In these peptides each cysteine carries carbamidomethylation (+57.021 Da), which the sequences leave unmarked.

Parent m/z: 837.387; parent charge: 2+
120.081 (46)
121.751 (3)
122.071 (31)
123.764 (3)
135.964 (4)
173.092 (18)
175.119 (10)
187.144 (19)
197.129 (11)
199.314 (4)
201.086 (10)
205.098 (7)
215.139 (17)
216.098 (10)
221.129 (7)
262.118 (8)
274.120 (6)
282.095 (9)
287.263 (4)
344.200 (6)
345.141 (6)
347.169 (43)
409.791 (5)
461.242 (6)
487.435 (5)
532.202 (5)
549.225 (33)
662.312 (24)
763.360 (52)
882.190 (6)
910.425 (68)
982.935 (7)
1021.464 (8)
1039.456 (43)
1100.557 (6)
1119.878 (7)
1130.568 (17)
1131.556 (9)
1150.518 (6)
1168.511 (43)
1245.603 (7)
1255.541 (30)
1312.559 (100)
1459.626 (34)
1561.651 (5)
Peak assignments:
175.119  y1
347.169  y3
549.225  y5
662.312  y6
763.360  y7
910.425  y8
1039.456  y9
1168.511  y10
1255.541  y11
1312.559  y12
1459.626  y13
215.139  b2
532.202  y5-NH3
1021.464  y9-H2O
1150.518  y10-H2O
197.129  b2-H2O
344.200  b3-H2O
187.144  a2
205.098  internal-FG
120.081  immonium F
Possible sequences:
- LTFGSEEFTLSDGDR | near certain
Mods: none
Formula: C72H108N18O28
Calculated monoisotopic mass: 1672.7580 Da
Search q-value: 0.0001
Observed mass: 1672.759 Da

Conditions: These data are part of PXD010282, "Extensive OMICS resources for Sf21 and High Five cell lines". Species in the dataset: Spodoptera frugiperda and Trichoplusia ni. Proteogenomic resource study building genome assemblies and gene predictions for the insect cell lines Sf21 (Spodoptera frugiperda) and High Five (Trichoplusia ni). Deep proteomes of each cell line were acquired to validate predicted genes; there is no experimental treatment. Sample details: strain: High Five; material: cells; extract: tryptic peptides, high pH reversed-phase prefractionated; method: MaxQuant Andromeda peak list, HCD FTMS. The sample was digested using trypsin. Fragment m/z values are singly charged equivalents where a charge could be assigned, and as recorded otherwise.